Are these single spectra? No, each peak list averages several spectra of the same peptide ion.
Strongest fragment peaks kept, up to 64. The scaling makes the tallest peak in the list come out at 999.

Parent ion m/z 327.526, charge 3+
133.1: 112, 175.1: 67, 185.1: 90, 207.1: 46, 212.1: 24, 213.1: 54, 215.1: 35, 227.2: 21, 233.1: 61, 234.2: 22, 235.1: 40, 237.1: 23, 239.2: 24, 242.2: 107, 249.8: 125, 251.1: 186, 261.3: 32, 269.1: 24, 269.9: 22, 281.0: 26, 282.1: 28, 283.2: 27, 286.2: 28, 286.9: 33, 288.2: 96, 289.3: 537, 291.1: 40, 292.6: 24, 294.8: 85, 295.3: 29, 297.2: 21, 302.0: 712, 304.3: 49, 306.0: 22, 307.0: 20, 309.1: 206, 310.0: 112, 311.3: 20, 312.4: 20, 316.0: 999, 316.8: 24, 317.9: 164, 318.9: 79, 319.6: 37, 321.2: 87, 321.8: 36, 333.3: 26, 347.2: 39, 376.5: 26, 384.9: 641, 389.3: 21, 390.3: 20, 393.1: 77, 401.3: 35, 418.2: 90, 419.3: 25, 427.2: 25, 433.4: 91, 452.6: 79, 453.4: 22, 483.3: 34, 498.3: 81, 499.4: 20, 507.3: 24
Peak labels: 175.1 y(1) +R, 288.2 y(2) +L, 401.3 y(3) +I, 498.3 y(4) +P, 249.8 y(4)++, 384.9 y(6)++ +NR, 433.4 y(7)++ +P, 289.3 y(7)+++, 213.1 b(2) +DP, 483.3 b(4) +NR, 242.2 b(4)++, 309.1 b(3)-H2O, 185.1 a(2), 499.4 y(4) isotope
Possible sequences: {"DPNRPILR": 0.99}
Formula: C42H73N15O12; Theoretical neutral mass: 979.5563 Da; Explained intensity: 36%; Bond coverage: 6 of 7; Organism: Schizosaccharomyces pombe

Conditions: The sample was obtained from Schizosaccharomyces pombe. These are CID spectra. Fragment m/z values are accurate only to about 0.5.